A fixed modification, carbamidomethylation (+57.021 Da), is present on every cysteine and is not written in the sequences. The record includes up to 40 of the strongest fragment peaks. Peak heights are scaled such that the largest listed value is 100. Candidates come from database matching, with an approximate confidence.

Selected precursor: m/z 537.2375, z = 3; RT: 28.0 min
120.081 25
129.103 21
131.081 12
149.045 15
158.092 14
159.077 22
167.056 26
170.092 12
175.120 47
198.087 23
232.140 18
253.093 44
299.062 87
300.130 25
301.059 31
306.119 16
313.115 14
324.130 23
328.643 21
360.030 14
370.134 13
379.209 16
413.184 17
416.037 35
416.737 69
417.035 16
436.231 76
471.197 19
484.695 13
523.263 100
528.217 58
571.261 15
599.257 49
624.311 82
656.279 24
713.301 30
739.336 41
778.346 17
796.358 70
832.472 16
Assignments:
  175.12 y1
  232.14 y2
  379.21 y3
  436.23 y4
  523.26 y5
  624.31 y6
  739.34 y7
  796.36 y8
  253.09 b2
  324.13 b3
  471.20 b4
  528.22 b5
  599.26 b6
  300.13 b6++
  656.28 b7
  328.64 b7++
  713.30 b8
  158.09 y1-NH3
  778.35 y8-H2O
  306.12 b3-H2O
  484.70 b11-H2O++
  571.26 a6
  131.08 internal GT-CO
  159.08 internal GT
  120.08 imm F
Candidate peptides:
1. HDAFGAGGTGDTSGFGR (very high, 99%)
Mods: none
Elemental formula: C67H96N22O25
Calculated monoisotopic mass: 1608.6917 Da
Error: -0.6 ppm
Backbone bonds with an ion: 15 of 16
From protein: NADH-quinone oxidoreductase subunit C (nuoC, Q0RRW6)
Residues: 41-57
Observed mass: 1608.691 Da
Order taken from the database: H1-D2

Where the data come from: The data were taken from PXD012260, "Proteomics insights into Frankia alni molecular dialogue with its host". Species of origin: Frankia alni ACN14a. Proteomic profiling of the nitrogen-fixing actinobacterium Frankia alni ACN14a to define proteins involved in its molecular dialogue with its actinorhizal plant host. Recorded for this sample: strain: ACN14a. Protein cleavage by trypsin. Mass spectrometer used: Q Exactive.